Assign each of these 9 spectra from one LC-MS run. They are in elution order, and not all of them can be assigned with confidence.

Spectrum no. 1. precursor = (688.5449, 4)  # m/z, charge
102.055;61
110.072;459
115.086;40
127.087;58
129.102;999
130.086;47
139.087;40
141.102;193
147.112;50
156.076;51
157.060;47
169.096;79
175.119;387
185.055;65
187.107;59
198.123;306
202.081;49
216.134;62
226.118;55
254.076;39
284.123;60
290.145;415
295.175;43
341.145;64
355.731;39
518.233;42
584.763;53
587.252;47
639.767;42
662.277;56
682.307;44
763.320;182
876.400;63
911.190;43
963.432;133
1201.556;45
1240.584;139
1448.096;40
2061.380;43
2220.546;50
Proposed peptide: SNSKPADGPSDSKS(+79.97)PDHSLTEQDDR picked at isotope +1 - tentative, 45%; SNS(+79.97)KPADGPSDSKSPDHSLTEQDDR picked at isotope +1 - doubtful, 20%; SNSKPADGPSDS(+79.97)KSPDHSLTEQDDR picked at isotope +1 - doubtful, 10%; SNSKPADGPS(+79.97)DSKSPDHSLTEQDDR picked at isotope +1 - doubtful, 10%
Annotation (top candidate): 110.072 (imm H), 290.145 (y2), 175.119 (y1), 763.320 (y6), 963.432 (y8), 185.055 (b2-NH3), 341.145 (int PADG), 876.400 (y7), 102.055 (imm E), 284.123 (int PAD), 662.277 (y5), 202.081 (b2), 682.307 (b7-H2O)

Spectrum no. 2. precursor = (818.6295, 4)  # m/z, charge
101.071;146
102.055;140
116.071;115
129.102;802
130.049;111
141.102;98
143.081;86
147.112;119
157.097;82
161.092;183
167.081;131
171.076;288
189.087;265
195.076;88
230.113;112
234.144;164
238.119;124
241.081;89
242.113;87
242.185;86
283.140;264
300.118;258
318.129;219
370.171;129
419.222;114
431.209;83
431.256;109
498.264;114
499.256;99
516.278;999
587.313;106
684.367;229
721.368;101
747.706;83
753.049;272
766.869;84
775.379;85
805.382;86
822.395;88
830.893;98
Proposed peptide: STELKTEIKEEEDQPSTSATQSS(+79.97)PAPGQSK picked at isotope +1 - tentative, 45%; STELKTEIKEEEDQPSTSATQS(+79.97)SPAPGQSK picked at isotope +1 - doubtful, 20%; STELKTEIKEEEDQPS(+79.97)TSATQSSPAPGQSK picked at isotope +1 - doubtful, 5%; STELKTEIKEEEDQPSTS(+79.97)ATQSSPAPGQSK picked at isotope +1 - doubtful, 5%; other - doubtful, 25%
Annotation (top candidate): 516.278 (y5), 129.102 (y1-H2O), 171.076 (b2-H2O), 189.087 (b2), 283.140 (int PGQ), 300.118 (b3-H2O), 684.367 (y7), 318.129 (b3), 161.092 (a2), 234.144 (y2), 101.071 (imm Q), 102.055 (imm E), 370.171 (int PGQS), 147.112 (y1), 419.222 (y4), 498.264 (y5-H2O), 230.113 (int TQ), 587.313 (y6), 830.893 (b14 2+), 242.185 (int LK), 766.869 (b13 2+), 431.209 (b4)

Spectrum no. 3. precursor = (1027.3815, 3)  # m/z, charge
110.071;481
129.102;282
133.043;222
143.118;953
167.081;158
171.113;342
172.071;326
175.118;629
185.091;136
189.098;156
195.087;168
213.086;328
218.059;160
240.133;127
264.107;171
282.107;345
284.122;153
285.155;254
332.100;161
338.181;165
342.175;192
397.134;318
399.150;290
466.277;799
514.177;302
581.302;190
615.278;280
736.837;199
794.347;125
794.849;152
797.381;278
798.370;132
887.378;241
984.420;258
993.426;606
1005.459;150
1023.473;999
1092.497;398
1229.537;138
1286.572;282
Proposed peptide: GLNGC(+57.02)DS(+79.97)PDPDADDSVGHS(+79.97)PESEDKYR picked at isotope +1 - confident, 99%
Calculated monoisotopic mass: 3078.1223 Da
Annotation: 1023.473 (y8), 143.118 (a2), 466.277 (y3), 175.118 (y1), 993.426 (y18-H3PO4 2+), 110.071 (imm H), 1092.497 (y9-H3PO4), 171.113 (b2), 213.086 (int PD), 172.071 (int NG), 514.177 (int PDADD), 399.150 (int DPDA), 1286.572 (y11-H3PO4), 615.278 (y10-H3PO4 2+), 797.381 (y6), 285.155 (b3), 887.378 (y16-H3PO4 2+), 133.043 (imm C(cam)), 736.837 (y13-H3PO4 2+), 342.175 (b4), 581.302 (y4), 195.087 (int GH), 338.181 (y2), 332.100 (int NGC(+57.02)), 218.059 (int GC(+57.02)), 284.122 (int PDA), 794.849 (y14-H3PO4 2+ isotope), 1005.459 (y8-H2O), 1229.537 (y10-H3PO4), 185.091 (int PD-CO), 794.347 (y14-H3PO4 2+)

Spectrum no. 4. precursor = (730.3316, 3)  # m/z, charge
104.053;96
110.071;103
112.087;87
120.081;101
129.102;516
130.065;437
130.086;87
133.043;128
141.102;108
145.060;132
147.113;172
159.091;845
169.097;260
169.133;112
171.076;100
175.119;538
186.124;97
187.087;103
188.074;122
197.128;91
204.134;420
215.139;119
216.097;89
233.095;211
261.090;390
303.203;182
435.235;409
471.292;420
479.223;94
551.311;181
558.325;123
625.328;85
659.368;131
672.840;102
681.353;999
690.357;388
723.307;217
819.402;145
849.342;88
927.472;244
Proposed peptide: KSSS(+79.97)GPVWSGASSAC(+57.02)TSPAVGK picked at isotope +1 - doubtful, 35%; KSS(+79.97)SGPVWSGASSAC(+57.02)TSPAVGK picked at isotope +1 - doubtful, 30%; KS(+79.97)SSGPVWSGASSAC(+57.02)TSPAVGK picked at isotope +1 - doubtful, 20%; other - doubtful, 15%
Annotation (top candidate): 159.091 (imm W), 129.102 (y1-H2O), 471.292 (y5), 204.134 (y2), 723.307 (b7), 303.203 (y3), 147.113 (y1), 819.402 (y8), 659.368 (y7), 133.043 (imm C(cam)), 558.325 (y6), 186.124 (y2-H2O), 216.097 (int SGA), 130.086 (y1-NH3), 625.328 (b7-H3PO4)

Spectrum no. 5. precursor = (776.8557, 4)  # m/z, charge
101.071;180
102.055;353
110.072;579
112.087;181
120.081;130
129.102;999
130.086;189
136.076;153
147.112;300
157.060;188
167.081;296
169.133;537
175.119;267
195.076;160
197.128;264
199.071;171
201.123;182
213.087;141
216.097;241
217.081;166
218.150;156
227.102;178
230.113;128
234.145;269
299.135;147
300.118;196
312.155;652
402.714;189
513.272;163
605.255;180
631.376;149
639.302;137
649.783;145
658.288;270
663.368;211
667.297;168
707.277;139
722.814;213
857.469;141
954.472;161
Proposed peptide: SDPVDPDKEPEKEDVSASGPS(+79.97)PEATQLAK picked at isotope +1 - doubtful, 25%; SDPVDPDKEPEKEDVS(+79.97)ASGPSPEATQLAK picked at isotope +1 - doubtful, 15%; SDPVDPDKEPEKEDVSAS(+79.97)GPSPEATQLAK picked at isotope +1 - doubtful, 15%; other - tentative, 45%
Annotation (top candidate): 129.102 (y1-H2O), 102.055 (imm E), 147.112 (y1), 300.118 (b3), 130.086 (y1-NH3), 201.123 (y2-NH3), 101.071 (imm Q), 218.150 (y2), 631.376 (y6), 857.469 (y8)

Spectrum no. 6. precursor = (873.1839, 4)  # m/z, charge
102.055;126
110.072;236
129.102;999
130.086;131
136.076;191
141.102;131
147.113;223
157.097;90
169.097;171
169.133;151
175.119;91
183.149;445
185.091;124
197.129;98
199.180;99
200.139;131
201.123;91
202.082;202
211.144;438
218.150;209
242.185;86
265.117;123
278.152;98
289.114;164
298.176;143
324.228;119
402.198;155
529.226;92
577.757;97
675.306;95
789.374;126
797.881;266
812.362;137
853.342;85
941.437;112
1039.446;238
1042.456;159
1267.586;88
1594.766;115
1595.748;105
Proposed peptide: KLS(+79.97)NSSSSVSPLILSSNLPVNNKTEHNNNDAK picked at isotope +1 - doubtful, 25%; KLSNS(+79.97)SSSVSPLILSSNLPVNNKTEHNNNDAK picked at isotope +1 - doubtful, 20%; KLSNSS(+79.97)SSVSPLILSSNLPVNNKTEHNNNDAK picked at isotope +1 - doubtful, 20%; KLSNSSSS(+79.97)VSPLILSSNLPVNNKTEHNNNDAK picked at isotope +1 - doubtful, 10%; other - doubtful, 25%
Annotation (top candidate): 129.102 (y1-H2O), 797.881 (y14 2+), 1039.446 (b10-H2O), 110.072 (imm H), 147.113 (y1), 218.150 (y2), 289.114 (int NSS), 1042.456 (y9), 402.198 (int LSSN), 298.176 (int SPL), 812.362 (y7), 130.086 (y1-NH3), 200.139 (y2-H2O), 789.374 (y14-NH3 2+), 102.055 (imm E), 324.228 (int PLI), 1594.766 (y14), 577.757 (b11 2+), 675.306 (y6), 529.226 (b10 2+), 201.123 (y2-NH3), 1267.586 (b12), 242.185 (b2), 853.342 (b8-H2O)

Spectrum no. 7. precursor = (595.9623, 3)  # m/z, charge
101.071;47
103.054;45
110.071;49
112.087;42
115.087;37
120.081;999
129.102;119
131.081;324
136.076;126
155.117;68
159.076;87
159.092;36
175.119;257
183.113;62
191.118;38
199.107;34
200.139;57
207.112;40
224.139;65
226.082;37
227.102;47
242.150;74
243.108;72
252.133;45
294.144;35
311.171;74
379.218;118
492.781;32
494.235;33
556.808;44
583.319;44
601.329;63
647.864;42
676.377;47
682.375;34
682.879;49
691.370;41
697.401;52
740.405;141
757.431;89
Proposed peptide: SAFSS(+79.97)LQNIPESLRR picked at isotope +1 - fairly confident, 85%; SAFS(+79.97)SLQNIPESLRR picked at isotope +1 - doubtful, 5%
Calculated monoisotopic mass: 1783.8618 Da
Annotation (top candidate): 120.081 (imm F), 131.081 (a2), 175.119 (y1), 740.405 (y6-NH3), 379.218 (y6 2+), 757.431 (y6), 159.076 (b2), 242.150 (int LQ), 243.108 (int QN), 227.102 (int PE), 101.071 (imm Q), 556.808 (y9 2+), 583.319 (int PESLR), 112.087 (imm R-NH3), 647.864 (y11-H3PO4 2+), 199.107 (int PE-CO), 492.781 (y8 2+)

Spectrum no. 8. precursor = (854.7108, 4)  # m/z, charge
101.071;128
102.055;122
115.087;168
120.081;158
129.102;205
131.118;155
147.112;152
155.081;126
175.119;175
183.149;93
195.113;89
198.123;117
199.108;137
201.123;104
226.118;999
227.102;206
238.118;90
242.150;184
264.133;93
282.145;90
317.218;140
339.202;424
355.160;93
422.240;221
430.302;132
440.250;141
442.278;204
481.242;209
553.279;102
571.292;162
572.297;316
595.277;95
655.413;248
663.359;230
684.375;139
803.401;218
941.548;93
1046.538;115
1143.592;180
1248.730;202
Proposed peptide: LQPQITMIPPSAQPPRTQT(+79.97)PPLGQTPQLGLK picked at isotope +2 - tentative, 45%; LQPQITMIPPS(+79.97)AQPPRTQTPPLGQTPQLGLK picked at isotope +2 - doubtful, 20%; LQPQIT(+79.97)MIPPSAQPPRTQTPPLGQTPQLGLK picked at isotope +2 - doubtful, 15%; LQPQITMIPPSAQPPRT(+79.97)QTPPLGQTPQLGLK picked at isotope +2 - doubtful, 10%
Annotation (top candidate): 339.202 (b3), 572.297 (int PQITM isotope), 655.413 (y6), 481.242 (int PPSAQ), 129.102 (y1-H2O), 1248.730 (y12), 242.150 (b2), 571.292 (int PQITM), 147.112 (y1), 440.250 (int PQIT), 317.218 (y3), 684.375 (int PQITMI), 430.302 (y4), 101.071 (imm Q), 264.133 (int PPS-H2O), 941.548 (y9), 282.145 (int PPS)

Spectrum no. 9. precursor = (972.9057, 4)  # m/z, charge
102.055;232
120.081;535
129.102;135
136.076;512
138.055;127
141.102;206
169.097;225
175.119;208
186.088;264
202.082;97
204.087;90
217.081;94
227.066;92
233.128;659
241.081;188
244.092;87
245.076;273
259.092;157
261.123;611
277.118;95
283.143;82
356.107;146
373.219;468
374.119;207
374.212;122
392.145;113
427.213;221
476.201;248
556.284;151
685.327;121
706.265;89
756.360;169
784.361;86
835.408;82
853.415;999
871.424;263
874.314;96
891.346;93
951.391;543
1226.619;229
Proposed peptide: ANFDEENAYFEDEEEDSSNVDLPYIPAENS(+79.97)PTR picked at isotope +2 - fairly confident, 85%; other - doubtful, 15%
Calculated monoisotopic mass: 3885.5691 Da
Annotation: 853.415 (y8-H3PO4), 233.128 (int PY-CO), 261.123 (int PY), 951.391 (y8), 120.081 (imm F), 136.076 (imm Y), 373.219 (y3), 245.076 (int DE), 186.088 (b2), 476.201 (y8 2+), 102.055 (imm E), 1226.619 (y11-H3PO4), 169.097 (int PA), 427.213 (y8-H3PO4 2+), 175.119 (y1), 374.119 (int DEE), 141.102 (int PA-CO), 241.081 (int EE-H2O), 756.360 (y7-H3PO4), 259.092 (int EE), 556.284 (y5-H3PO4), 356.107 (int DEE-H2O), 685.327 (y6-H3PO4), 392.145 (int FDE), 202.082 (int SN), 874.314 (b8-NH3), 277.118 (int FE), 217.081 (int DE-CO), 891.346 (b8), 227.066 (int DE-H2O), 706.265 (b6), 244.092 (int EN)

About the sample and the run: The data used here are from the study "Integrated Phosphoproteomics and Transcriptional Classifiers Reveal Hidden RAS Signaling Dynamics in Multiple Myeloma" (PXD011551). Organism: Homo sapiens. Cleaved with trypsin. The peptide ions were fragmented by HCD; the mass spectrometer was Q Exactive Plus.